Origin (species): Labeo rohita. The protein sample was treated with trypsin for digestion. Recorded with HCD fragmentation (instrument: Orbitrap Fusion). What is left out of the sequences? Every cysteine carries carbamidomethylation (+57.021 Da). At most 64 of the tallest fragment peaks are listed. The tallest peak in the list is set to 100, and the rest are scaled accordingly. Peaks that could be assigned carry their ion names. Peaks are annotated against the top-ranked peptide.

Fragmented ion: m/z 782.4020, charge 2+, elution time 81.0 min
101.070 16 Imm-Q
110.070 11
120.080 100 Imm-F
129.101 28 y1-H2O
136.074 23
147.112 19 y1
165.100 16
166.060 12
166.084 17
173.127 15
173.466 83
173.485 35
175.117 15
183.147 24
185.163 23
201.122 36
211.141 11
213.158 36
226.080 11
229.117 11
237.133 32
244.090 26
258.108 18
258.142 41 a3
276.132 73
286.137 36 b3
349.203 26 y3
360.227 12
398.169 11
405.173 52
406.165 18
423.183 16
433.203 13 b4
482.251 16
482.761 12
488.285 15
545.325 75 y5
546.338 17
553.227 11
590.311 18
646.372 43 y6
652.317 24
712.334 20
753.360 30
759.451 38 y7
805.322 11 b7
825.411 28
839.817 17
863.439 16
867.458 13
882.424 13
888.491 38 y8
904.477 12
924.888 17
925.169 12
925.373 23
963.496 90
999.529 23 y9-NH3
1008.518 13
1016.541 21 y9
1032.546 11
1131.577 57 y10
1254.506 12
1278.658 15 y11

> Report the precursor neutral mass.
The calculation (m/z − 1.00728) × 2 returns 1562.789 Da.

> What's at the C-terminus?
Lysine (K)

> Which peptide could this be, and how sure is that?
1. N[+0.9840]GLFDQEITPVTTK - 98%